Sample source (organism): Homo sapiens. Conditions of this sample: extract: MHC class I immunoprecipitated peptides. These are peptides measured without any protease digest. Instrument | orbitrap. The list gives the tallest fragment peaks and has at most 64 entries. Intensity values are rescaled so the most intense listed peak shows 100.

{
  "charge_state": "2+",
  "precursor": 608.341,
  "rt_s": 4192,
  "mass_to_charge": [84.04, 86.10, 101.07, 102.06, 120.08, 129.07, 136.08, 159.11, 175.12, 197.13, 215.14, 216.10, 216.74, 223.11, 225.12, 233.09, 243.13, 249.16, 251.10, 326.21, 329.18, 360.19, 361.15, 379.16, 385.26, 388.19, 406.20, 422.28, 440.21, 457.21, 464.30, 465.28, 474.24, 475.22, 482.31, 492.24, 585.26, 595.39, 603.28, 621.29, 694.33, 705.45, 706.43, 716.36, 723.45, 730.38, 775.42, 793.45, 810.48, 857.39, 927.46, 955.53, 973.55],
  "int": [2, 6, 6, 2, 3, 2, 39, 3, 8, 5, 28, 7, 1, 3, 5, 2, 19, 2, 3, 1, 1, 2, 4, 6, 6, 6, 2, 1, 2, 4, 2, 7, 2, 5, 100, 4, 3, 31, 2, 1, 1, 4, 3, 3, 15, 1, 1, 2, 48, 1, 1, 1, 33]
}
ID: ELYSQLPPLR - 0.99
Modifications: none | Calculated mass: 1214.6659 Da | Matched intensity: 91% | Bonds covered: 7 of 9 | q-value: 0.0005 | Protein match: RNA polymerase II-associated protein 1 (RPAP1, Q9BWH6) | Location: 1365-1374 | Protein's organism: Homo sapiens
Annotated peaks:
- 175.12: y1+
- 385.26: y3+
- 482.31: y4+
- 595.39: y5+
- 723.45: y6+
- 810.48: y7+
- 973.55: y8+
- 243.13: b2+
- 406.20: b3+
- 621.29: b5+
- 464.30: y4-H2O+
- 465.28: y4-NH3+
- 706.43: y6-NH3+
- 793.45: y7-NH3+
- 955.53: y8-H2O+
- 225.12: b2-H2O+
- 388.19: b3-H2O+
- 475.22: b4-H2O+
- 603.28: b5-H2O+
- 716.36: b6-H2O+
- 102.06: a1+
- 215.14: a2+
- 216.10: int. SQ
- 223.11: int. YS-CO
- 233.09: int. YS-H2O
- 251.10: int. YS
- 329.18: int. SQL
- 361.15: int. YSQ-H2O
- 379.16: int. YSQ
- 492.24: int. LYSQ
- 84.04: imm E-H2O
- 86.10: imm L/I
- 101.07: imm Q
- 136.08: imm Y